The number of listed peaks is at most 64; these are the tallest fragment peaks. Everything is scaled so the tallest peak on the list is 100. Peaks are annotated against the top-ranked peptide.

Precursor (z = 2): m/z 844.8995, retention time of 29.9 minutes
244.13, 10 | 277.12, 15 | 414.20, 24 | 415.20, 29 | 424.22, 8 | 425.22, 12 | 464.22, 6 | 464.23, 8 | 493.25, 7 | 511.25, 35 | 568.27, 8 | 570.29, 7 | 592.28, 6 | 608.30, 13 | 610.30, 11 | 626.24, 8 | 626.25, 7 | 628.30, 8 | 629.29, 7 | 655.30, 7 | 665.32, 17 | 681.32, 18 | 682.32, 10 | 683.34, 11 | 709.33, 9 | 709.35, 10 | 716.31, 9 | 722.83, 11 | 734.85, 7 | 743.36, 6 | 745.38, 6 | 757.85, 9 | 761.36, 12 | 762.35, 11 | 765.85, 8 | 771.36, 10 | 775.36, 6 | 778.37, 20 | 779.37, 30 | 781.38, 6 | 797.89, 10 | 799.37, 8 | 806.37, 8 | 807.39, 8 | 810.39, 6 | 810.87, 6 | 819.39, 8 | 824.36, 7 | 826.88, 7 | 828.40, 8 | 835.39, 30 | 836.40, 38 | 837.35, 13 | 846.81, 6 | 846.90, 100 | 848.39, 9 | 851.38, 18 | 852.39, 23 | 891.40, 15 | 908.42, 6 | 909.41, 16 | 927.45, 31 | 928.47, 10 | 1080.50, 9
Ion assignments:
* 244.13 = a3+
* 709.35 = y13++
* 745.38 = y7+
* 836.40 = precursor-NH3++
Proposed peptides:
#1 AAEWGATEQNQATVGR | 0.60
#2 M[Oxidation]DYRVVMPQFQMK | 0.05
Observed mass: 1687.784 Da

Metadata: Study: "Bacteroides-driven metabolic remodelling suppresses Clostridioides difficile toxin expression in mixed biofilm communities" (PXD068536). The sample derives from Phocaeicola dorei CL02T00C15. The sample: strain: CL02T00C15; medium: SAB+ broth. Digestion protease: trypsin. Recorded on timsTOF Pro.